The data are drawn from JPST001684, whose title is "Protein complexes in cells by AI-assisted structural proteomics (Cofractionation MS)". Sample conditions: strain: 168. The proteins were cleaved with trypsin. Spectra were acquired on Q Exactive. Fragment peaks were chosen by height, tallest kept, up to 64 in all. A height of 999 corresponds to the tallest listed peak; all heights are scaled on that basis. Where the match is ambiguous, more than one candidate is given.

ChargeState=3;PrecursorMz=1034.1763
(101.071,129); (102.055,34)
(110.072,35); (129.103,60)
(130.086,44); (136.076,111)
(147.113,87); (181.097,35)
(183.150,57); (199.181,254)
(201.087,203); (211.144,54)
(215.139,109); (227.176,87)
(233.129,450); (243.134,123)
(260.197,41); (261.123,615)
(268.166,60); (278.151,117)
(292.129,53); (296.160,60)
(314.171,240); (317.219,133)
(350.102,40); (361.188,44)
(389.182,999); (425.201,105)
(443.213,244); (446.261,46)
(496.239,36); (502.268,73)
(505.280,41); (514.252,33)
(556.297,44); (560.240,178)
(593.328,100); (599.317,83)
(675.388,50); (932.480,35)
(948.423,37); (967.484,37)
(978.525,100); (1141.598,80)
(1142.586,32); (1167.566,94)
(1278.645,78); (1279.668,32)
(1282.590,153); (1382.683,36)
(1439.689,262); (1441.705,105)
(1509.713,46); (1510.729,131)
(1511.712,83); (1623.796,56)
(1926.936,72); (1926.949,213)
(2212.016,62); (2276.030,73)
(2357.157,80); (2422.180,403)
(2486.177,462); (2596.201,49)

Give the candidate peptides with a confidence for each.
IIPYQPLSM(+15.99)DPAAM(+15.99)VYHYGQTVFEGLK, 99%

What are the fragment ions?
ion	m/z
y1	147.11
y2	260.20
y3	317.22
y4	446.26
y5	593.33
y9	978.53
y10	1141.60
y11	1278.65
y12	1441.71
y17	1926.94
y20	2276.03
y22	2486.18
b2	227.18
y1-H2O	129.10
y1-NH3	130.09
y22-CH4SO	2422.18
y23-H2O	2596.20
a2	199.18
internal-SM(+15.99)D	350.10
internal-PYQ	389.18
internal-IPYQ	502.27
internal-PLSM(+15.99)D	560.24
internal-PYQPL	599.32
imm. Q	101.07
imm. E	102.06
imm. H	110.07
imm. Y	136.08

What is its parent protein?
Branched-chain-amino-acid aminotransferase 2 (ilvK, P39576), residues 49 to 75.

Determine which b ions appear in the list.
b2.

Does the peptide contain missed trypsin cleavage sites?
No missed sites.